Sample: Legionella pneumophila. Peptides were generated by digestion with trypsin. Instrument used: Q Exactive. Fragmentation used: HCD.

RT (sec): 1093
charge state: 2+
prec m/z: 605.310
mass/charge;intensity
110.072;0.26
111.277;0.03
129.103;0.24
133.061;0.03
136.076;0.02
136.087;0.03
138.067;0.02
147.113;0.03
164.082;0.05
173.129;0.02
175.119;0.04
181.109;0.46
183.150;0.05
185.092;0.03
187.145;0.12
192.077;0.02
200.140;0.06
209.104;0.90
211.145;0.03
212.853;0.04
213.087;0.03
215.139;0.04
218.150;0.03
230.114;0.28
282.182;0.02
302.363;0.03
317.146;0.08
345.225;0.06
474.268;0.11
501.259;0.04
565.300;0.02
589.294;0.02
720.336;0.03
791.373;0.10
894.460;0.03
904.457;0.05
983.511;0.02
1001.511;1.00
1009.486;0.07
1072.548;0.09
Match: HAPIAMDEGLR
Reliability: 99%
Other contenders: none
Share of listed intensity explained: 70% | Cleavages seen: 9 of 10 | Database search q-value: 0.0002 | Protein: Elongation factor Tu (tuf1, Q5ZYP5) | Location: 366-376 | Order not shown by the fragments: G9-L10
Ion assignments: 110.072: immonium H, 175.119: y(1), 181.109: a(2), 183.150: internal PI-28, 209.104: b(2), 211.145: internal PI, 282.182: internal API, 345.225: y(3), 474.268: y(4), 501.259: y(9)^2, 589.294: y(5), 720.336: y(6), 791.373: y(7), 904.457: y(8), 1001.511: y(9), 1072.548: y(10)